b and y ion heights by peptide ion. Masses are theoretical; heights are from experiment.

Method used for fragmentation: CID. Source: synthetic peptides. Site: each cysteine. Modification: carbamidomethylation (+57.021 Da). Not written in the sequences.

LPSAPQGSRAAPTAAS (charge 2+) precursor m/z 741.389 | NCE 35
211.144/0.7 <b2+>
248.124/0.5 <y3+>
298.176/3.9 <b3+>
349.172/1.0 <y4+>
369.213/13.1 <b4+>
416.220/0.2 <y9++>
446.225/43.4 <y5+>
466.266/0.6 <b5+>
483.262/2.1 <b10++>
517.262/5.7 <y6+>
518.780/2.2 <b11++>
557.286/22.4 <y12++>
567.307/1.8 <b12++>
588.299/5.2 <y7+>
592.805/4.6 <y13++>
594.325/4.6 <b6+>
617.831/8.9 <b13++>
636.321/2.1 <y14++>
651.346/1.0 <b7+>
653.349/37.7 <b14++>
684.847/48.0 <y15++>
688.868/86.6 <b15++>
744.400/0.2 <y8+>
831.432/3.5 <y9+>
888.453/15.0 <y10+>
894.479/6.4 <b9+>
965.516/10.8 <b10+>
1016.512/5.2 <y11+>
1036.553/92.6 <b11+>
1113.565/100.0 <y12+>
1133.606/0.8 <b12+>
1184.602/9.3 <y13+>
1234.654/2.9 <b13+>
1271.634/14.5 <y14+>
1305.691/1.5 <b14+>
1368.687/0.8 <y15+>
1376.728/0.2 <b15+>

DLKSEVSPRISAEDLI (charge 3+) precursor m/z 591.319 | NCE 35
229.118/1.4 <b2+>
245.186/2.7 <y2+>
287.148/0.2 <b5++>
357.213/0.9 <b3+>
360.213/0.4 <y3+>
380.198/0.9 <b7++>
428.724/1.2 <b8++>
444.245/0.7 <b4+>
489.255/1.2 <y4+>
506.775/1.1 <b9++>
507.285/2.2 <y9++>
550.801/2.1 <y10++>
560.293/4.4 <y5+>
563.317/7.9 <b10++>
573.288/13.9 <b5+>
600.335/0.3 <y11++>
606.833/1.5 <b11++>
642.351/4.4 <b12++>
647.325/0.6 <y6+>
664.856/1.2 <y12++>
672.356/1.2 <b6+>
706.873/6.5 <b13++>
708.372/1.2 <y13++>
760.409/0.9 <y7+>
764.386/46.8 <b14++>
772.420/7.9 <y14++>
820.928/100.0 <b15++>
856.441/0.3 <b8+>
916.510/0.1 <y8+>
1012.542/0.1 <b9+>
1013.563/0.1 <y9+>
1100.595/0.1 <y10+>
1125.626/0.1 <b10+>
1212.658/0.1 <b11+>
1328.706/0.1 <y12+>

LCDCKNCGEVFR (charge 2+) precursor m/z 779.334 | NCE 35
274.122/11.8 <b2+>
322.187/10.4 <y2+>
384.179/4.2 <y6++>
389.149/7.8 <b3+>
396.162/1.2 <b6++>
421.256/18.1 <y3+>
441.200/1.3 <y7++>
476.178/1.1 <b7++>
505.248/5.0 <y8++>
549.180/13.4 <b4+>
550.298/10.5 <y4+>
569.210/4.2 <b9++>
585.263/61.3 <y9++>
607.320/26.1 <y5+>
642.777/62.5 <y10++>
677.275/18.6 <b5+>
692.278/9.1 <b11++>
722.792/48.4 <y11++>
767.350/38.5 <y6+>
791.317/4.9 <b6+>
881.393/100.0 <y7+>
951.348/10.5 <b7+>
1008.370/3.5 <b8+>
1009.488/20.7 <y8+>
1137.412/15.1 <b9+>
1169.519/26.6 <y9+>
1236.481/10.3 <b10+>
1284.546/48.3 <y10+>
1383.549/10.9 <b11+>
1444.577/0.8 <y11+>

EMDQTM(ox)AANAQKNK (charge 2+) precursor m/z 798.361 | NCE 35
261.090/18.8 <b2+>
261.156/18.8 <y2+>
376.117/2.3 <b3+>
387.217/1.3 <y7++>
389.251/22.6 <y3+>
496.253/3.0 <y9++>
504.176/3.4 <b4+>
517.309/19.2 <y4+>
546.777/12.2 <y10++>
588.346/27.9 <y5+>
605.224/9.6 <b5+>
610.806/100.0 <y11++>
668.287/85.7 <b12++>
668.320/85.7 <y12++>
702.389/76.8 <y6+>
725.308/9.0 <b13++>
733.840/57.9 <y13++>
752.259/13.2 <b6+>
773.426/64.2 <y7+>
823.296/4.3 <b7+>
844.464/49.4 <y8+>
894.333/12.2 <b8+>
991.499/41.5 <y9+>
1008.376/8.2 <b9+>
1079.413/10.3 <b10+>
1092.547/35.1 <y10+>
1207.472/16.4 <b11+>
1220.605/4.7 <y11+>
1335.567/10.0 <b12+>
1335.632/10.0 <y12+>
1449.610/4.3 <b13+>

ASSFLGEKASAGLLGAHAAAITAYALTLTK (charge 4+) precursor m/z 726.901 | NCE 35
231.650/0.2 <y4++>
246.108/0.1 <b3+>
248.160/4.1 <y2+>
288.192/0.9 <y5++>
361.245/8.1 <y3+>
393.177/0.5 <b4+>
405.242/6.4 <y7++>
440.761/4.4 <y8++>
446.232/1.8 <b9++>
462.292/49.8 <y4+>
482.277/3.9 <y14+++>
489.748/2.2 <b10++>
491.284/12.6 <y9++>
506.261/2.7 <b5+>
525.267/2.7 <b11++>
533.283/3.9 <b17+++>
547.826/6.8 <y10++>
553.777/3.1 <b12++>
556.962/6.9 <b18+++>
562.658/4.4 <y17+++>
563.282/3.4 <b6+>
575.376/33.5 <y5+>
580.641/10.3 <b19+++>
583.345/2.7 <y11++>
600.352/1.9 <y18+++>
604.320/22.3 <b20+++>
610.320/7.4 <b13++>
618.864/3.5 <y12++>
619.359/2.9 <y19+++>
646.413/38.4 <y6+>
654.382/6.5 <y13++>
666.862/19.0 <b14++>
675.697/64.2 <b22+++>
692.325/14.1 <b7+>
695.372/25.3 <b15++>
695.728/9.7 <y22+++>
699.376/28.4 <b23+++>
730.891/0.8 <b16++>
738.427/3.4 <y23+++>
777.409/70.4 <b25+++>
781.441/3.3 <y24+++>
786.941/13.9 <y16++>
799.420/3.9 <b17++>
800.448/4.5 <y25+++>
809.477/92.2 <y7+>
820.420/4.0 <b8+>
834.939/13.0 <b18++>
838.143/5.9 <y26+++>
870.457/43.1 <b19++>
886.481/9.7 <b28+++>
891.457/9.1 <b9+>
900.025/2.8 <y18++>
905.976/100.0 <b20++>
928.536/6.7 <y19++>
964.054/44.1 <y20++>
978.489/3.9 <b10+>
981.562/23.6 <y9+>
1007.570/2.4 <y21++>
1013.042/11.4 <b22++>
1049.526/14.8 <b11+>
1094.646/3.4 <y10+>
1106.548/2.5 <b12+>
1130.092/4.1 <b24++>
1200.168/0.2 <y25++>
1219.632/1.3 <b13+>
1236.720/1.1 <y12+>
1256.710/0.4 <y26++>
1307.757/1.3 <y13+>
1460.774/0.2 <b16+>